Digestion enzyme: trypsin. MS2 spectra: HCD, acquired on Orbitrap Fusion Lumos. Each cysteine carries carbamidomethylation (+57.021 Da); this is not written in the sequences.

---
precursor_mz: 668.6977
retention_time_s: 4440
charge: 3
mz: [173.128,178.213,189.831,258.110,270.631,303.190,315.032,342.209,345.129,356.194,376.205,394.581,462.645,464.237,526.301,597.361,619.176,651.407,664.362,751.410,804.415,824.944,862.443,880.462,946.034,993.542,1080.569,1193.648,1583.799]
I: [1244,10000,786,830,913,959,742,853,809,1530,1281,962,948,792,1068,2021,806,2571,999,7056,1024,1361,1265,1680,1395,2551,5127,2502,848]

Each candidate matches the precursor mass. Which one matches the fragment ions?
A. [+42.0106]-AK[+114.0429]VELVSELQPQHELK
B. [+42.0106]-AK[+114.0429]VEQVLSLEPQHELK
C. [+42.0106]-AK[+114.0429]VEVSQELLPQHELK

Result: B, [+42.0106]-AK[+114.0429]VEQVLSLEPQHELK. The b and y ion matches total 6 for A, 10 for B and 6 for C.

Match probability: 99%
Peak identities: {"526.30": "y4+", "751.41": "y6+", "376.21": "y6++", "880.46": "y7+", "993.54": "y8+", "1080.57": "y9+", "1193.65": "y10+", "824.94": "y14++", "946.03": "y15++", "356.19": "b2+", "862.44": "y7-H2O+", "258.11": "internal EQ"}